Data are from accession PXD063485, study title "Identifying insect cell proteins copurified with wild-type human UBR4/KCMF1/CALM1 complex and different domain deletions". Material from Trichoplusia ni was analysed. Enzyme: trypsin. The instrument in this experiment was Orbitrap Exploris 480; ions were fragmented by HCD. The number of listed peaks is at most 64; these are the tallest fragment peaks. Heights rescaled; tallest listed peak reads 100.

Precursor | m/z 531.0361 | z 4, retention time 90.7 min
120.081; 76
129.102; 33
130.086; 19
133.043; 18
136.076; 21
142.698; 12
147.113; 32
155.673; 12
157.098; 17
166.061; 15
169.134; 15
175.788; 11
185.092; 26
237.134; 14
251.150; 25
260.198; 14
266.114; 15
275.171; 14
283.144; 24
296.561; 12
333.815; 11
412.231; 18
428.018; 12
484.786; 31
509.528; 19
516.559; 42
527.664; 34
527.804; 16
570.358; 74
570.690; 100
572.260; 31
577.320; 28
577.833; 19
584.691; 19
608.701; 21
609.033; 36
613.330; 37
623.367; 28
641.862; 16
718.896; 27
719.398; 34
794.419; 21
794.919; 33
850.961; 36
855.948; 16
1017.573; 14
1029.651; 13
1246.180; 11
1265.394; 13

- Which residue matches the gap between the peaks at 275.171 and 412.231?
  The gap is 137.060, which matches histidine (H), residue mass 137.059.

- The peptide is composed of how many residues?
  Number of residues: 19.

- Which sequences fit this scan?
  SPVHLFMVRLAQGLC(cam)HAGK
Confidence: near certain
Lower-ranked matches: none in contention

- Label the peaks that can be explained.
  y1+ 147.11, y3+ 275.17, y4+ 412.23, y5+ 572.26, y14++ 794.42, y15++ 850.96, y16+++ 613.33, b2+ 185.09, b13++ 718.90, y1-H2O+ 129.10, y1-NH3+ 130.09, a2+ 157.10, imm(F) 120.08, imm(C(cam)) 133.04, b13++ M+1 719.40, y14++ M+1 794.92

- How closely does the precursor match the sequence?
  By calculation the m/z is 531.0357, which means an error of +0.8 ppm.

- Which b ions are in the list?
  b2 and b13.

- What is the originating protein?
  26S proteasome non-ATPase regulatory subunit 2 (LOC113499000, A0A7E5W4C9), residues 771 to 789.

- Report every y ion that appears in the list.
  y1, y3, y4, y5, y14, y15 and y16.